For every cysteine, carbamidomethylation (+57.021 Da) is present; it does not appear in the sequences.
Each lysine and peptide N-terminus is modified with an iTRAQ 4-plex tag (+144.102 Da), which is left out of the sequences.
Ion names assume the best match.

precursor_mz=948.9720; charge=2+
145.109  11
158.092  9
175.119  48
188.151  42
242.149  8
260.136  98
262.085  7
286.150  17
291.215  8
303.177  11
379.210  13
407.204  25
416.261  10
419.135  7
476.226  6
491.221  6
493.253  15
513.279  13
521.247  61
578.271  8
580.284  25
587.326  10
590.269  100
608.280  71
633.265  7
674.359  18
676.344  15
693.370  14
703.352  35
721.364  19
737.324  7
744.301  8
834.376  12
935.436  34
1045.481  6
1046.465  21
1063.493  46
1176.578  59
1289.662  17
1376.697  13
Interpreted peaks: y(1) +R = 175.119 | y(2) +Q = 303.177 | y(3) +I = 416.261 | y(5) +GN = 587.326 | y(6) +S = 674.359 | y(8) +TC = 935.436 | y(9) +Q = 1063.493 | y(10) +I = 1176.578 | y(11) +I = 1289.662 | y(12) +S = 1376.697 | b(1) +D = 260.136 | b(2) +F = 407.204 | b(3) +N = 521.247 | b(4) +S = 608.280 | b(5) +I = 721.364 | y(1)-NH3 = 158.092 | y(2)-NH3 = 286.150 | y(4)-NH3 = 513.279 | y(9)-H2O = 1045.481 | y(9)-NH3 = 1046.465 | y(10)-NH3++ = 580.284 | b(4)-H2O = 590.269 | b(5)-H2O = 703.352 | a(2) = 379.210 | a(3) = 493.253 | a(5) = 693.370 | internal IQ = 242.149 | internal TC = 262.085 | internal CSGN = 419.135 | cleaved tag = 145.109
ID: DFNSIIQTCSGNIQR
Assignment confidence: 0.99
Other contenders: nothing close
Mods: only the fixed ones
Elemental formula: C76[13C]3H129N24[15N]O27S
Explained intensity: 88%
Cleavages seen: 12 of 14
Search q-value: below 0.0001
Precursor neutral mass: 1895.929 Da
Residues the ladder does not order: T8-C9, G11-N12

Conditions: Source species: Mus musculus. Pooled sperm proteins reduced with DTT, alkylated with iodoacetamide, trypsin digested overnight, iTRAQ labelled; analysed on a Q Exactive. Conditions of this sample: material: sperm; itraq mix: Cmtm4 knockout and wild type. The digestion used trypsin. The instrument used was Q Exactive.